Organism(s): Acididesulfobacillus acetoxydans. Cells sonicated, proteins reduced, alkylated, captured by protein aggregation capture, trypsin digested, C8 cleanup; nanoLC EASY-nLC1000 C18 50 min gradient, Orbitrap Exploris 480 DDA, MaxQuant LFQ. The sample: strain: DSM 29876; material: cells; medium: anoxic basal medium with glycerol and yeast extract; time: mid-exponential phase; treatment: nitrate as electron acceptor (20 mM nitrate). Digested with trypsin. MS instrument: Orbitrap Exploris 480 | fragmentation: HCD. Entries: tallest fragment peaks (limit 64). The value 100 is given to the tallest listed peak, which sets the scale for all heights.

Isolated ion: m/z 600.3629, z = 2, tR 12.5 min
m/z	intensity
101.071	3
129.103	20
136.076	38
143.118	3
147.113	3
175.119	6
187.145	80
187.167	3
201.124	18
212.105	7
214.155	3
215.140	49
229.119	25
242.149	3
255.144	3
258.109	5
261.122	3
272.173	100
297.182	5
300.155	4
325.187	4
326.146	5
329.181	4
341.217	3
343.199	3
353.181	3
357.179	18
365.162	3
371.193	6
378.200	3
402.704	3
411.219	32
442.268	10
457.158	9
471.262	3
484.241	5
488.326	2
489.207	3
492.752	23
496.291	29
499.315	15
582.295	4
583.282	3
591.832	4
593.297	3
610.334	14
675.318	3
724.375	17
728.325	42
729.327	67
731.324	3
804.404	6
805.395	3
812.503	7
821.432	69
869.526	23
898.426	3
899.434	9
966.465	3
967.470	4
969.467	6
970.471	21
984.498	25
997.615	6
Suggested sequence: TTKGPQVLLSR
How sure: very likely, 90%
Modifications: none
Chemical formula: C52H94N16O16
Theoretical neutral mass: 1198.7034 Da
Source protein: Transcription termination/antitermination protein NusA (nusA, A0A8S0X0F1)
Order not fixed by the main ion series: P5-V7, L8-S10
Labelled peaks:
101.07 → imm(Q)
175.12 → y_1
371.19 → b_4-NH3
488.33 → y_4
499.32 → y_9 2+
812.50 → y_7
869.53 → y_8
997.62 → y_9
Another precursor seems to contribute: VEAGIPEDDPR [z=2] - b_2 229.12, y_2 272.17, b_3 300.16, b_4 357.18, y_6 728.33, y_8 898.43, y_9 969.47